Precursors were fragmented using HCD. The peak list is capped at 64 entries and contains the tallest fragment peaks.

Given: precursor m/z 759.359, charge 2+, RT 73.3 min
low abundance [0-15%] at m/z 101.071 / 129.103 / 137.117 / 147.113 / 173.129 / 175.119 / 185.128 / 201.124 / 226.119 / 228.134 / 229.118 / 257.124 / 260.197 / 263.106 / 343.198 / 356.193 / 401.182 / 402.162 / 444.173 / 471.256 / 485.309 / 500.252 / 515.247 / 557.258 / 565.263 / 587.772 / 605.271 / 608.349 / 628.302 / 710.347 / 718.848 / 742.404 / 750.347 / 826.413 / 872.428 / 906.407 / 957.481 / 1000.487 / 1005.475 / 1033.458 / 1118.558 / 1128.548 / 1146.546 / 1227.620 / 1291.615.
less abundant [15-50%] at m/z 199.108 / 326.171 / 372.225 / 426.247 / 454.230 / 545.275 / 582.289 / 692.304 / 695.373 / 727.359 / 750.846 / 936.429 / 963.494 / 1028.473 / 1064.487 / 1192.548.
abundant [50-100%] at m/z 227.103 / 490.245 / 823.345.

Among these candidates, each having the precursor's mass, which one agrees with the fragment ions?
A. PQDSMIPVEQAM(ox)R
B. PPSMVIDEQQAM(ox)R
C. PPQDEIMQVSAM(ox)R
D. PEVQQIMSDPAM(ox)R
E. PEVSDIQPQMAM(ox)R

PEVQQIMSDPAM(ox)R, labeled D.

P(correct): 99%
Labelled peaks: 101.07 [imm(Q)]; 175.12 [y1]; 199.11 [a2]; 201.12 [internal-EV-CO]; 227.10 [b2]; 228.13 [internal-VQ]; 229.12 [internal-EV]; 257.12 [internal-QQ]; 326.17 [b3]; 356.19 [internal-VQQ]; 426.25 [y4-CH4SO]; 454.23 [b4]; 490.25 [y4]; 565.26 [b5-NH3]; 582.29 [b5]; 587.77 [y10-H2O++]; 605.27 [y5]; 628.30 [y6-CH4SO]; 692.30 [y6]; 695.37 [b6]; 727.36 [p-CH4SO++]; 750.35 [p-H2O++]; 750.85 [p-NH3++]; 823.35 [y7]; 826.41 [b7]; 872.43 [y8-CH4SO]; 936.43 [y8]; 1000.49 [y9-CH4SO]; 1028.47 [b9]; 1064.49 [y9]; 1128.55 [y10-CH4SO]; 1192.55 [y10]; 1227.62 [y11-CH4SO]; 1291.62 [y11]